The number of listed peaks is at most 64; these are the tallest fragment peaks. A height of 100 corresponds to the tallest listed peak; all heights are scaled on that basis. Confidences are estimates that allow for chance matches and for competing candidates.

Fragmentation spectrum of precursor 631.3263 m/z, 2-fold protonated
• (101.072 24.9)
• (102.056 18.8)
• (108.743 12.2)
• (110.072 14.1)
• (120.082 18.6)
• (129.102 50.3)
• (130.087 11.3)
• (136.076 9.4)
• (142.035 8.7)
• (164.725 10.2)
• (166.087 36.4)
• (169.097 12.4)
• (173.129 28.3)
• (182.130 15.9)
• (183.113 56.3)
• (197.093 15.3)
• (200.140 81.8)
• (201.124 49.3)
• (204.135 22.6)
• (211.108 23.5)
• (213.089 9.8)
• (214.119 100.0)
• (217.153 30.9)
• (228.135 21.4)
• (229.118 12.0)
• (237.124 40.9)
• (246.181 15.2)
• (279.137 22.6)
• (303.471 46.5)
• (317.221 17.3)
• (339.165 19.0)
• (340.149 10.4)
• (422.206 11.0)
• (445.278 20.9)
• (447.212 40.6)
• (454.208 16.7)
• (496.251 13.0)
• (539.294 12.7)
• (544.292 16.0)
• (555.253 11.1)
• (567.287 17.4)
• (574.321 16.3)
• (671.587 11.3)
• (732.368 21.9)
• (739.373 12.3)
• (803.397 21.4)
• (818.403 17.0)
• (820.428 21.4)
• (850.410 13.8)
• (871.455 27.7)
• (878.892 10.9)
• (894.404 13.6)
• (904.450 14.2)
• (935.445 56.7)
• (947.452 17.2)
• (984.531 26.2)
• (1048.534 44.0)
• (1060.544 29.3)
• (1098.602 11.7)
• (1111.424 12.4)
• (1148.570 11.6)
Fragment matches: 101.072 is imm. Q; 102.056 is imm. E; 197.093 is b2-17; 214.119 is b2; 246.181 is y2; 317.221 is y3; 445.278 is y4; 574.321 is y5; 803.397 is y7-17; 820.428 is y7; 871.455 is y8-64; 935.445 is y8; 1048.534 is y9
Suggested sequence: VNIDM[+15.9949]VEQAKV - 99%
Modified residues: oxidation on M5 | Calculated monoisotopic mass: 1260.6384 Da | Error: -0.3 ppm | Observed mass: 1260.638 Da | Order not shown by the fragments: V1-N2, M5-V6, K10-V11

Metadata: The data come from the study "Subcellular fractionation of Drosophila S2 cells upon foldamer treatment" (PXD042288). In terms of species, the sample is from Drosophila melanogaster. Conditions of this sample: material: cultured cells; medium: Schneider's Drosophila medium; time: 48 h. For digestion, trypsin was used. Peptides were fragmented with HCD and the spectra were recorded on Q Exactive HF.